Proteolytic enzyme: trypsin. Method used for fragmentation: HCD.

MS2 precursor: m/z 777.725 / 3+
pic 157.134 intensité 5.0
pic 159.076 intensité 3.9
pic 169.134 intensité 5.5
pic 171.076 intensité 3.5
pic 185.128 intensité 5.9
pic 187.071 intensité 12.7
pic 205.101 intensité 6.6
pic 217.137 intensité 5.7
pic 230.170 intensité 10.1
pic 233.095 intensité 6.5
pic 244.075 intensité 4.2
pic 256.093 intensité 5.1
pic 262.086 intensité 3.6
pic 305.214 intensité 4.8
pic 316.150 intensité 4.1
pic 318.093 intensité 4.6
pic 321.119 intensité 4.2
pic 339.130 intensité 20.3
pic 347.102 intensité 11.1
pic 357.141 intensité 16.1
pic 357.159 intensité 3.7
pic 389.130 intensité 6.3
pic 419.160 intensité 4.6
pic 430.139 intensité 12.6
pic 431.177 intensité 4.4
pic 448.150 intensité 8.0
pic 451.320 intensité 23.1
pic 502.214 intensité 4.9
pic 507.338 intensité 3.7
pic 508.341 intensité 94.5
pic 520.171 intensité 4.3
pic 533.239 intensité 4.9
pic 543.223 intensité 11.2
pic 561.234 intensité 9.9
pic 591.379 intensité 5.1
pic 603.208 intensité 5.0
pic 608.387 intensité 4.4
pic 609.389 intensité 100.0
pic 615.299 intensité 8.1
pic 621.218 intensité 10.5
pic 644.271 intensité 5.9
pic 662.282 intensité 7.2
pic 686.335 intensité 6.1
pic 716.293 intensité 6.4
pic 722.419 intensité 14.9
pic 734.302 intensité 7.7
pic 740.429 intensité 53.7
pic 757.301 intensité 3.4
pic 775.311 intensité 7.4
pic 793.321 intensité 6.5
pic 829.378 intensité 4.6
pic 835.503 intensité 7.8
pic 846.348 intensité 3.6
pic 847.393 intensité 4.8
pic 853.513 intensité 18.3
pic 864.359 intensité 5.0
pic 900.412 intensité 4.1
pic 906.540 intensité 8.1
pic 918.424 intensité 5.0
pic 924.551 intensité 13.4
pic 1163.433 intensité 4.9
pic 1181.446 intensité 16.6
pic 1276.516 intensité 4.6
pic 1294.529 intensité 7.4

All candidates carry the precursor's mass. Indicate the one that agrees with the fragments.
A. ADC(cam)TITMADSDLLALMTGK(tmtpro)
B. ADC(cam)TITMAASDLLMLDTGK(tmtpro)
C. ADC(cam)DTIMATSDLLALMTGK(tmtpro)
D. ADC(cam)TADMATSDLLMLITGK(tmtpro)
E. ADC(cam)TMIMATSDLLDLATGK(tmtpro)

Answer: A

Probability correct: 99%
Marked peaks: 451.320 is y1; 508.341 is y2; 609.389 is y3; 740.429 is y4; 853.513 is y5; 924.551 is y6; 187.071 is b2; 347.102 is b3; 448.150 is b4; 561.234 is b5; 662.282 is b6; 793.321 is b7; 864.359 is b8; 1181.446 is b11; 1294.529 is b12; 591.379 is y3-H2O; 722.419 is y4-H2O; 835.503 is y5-H2O; 906.540 is y6-H2O; 430.139 is b4-H2O; 543.223 is b5-H2O; 644.271 is b6-H2O; 775.311 is b7-H2O; 846.348 is b8-H2O; 1163.433 is b11-H2O; 1276.516 is b12-H2O; 159.076 is a2; 533.239 is a5; 157.134 is LA-CO internal; 185.128 is LA internal; 205.101 is TM-CO internal; 233.095 is TM internal; 244.075 is C(cam)T-H2O internal; 262.086 is C(cam)T internal; 316.150 is SDL internal; 318.093 is DSD internal; 389.130 is ADSD internal; 419.160 is TMAD internal; 431.177 is DSDL internal; 305.214 is tag ion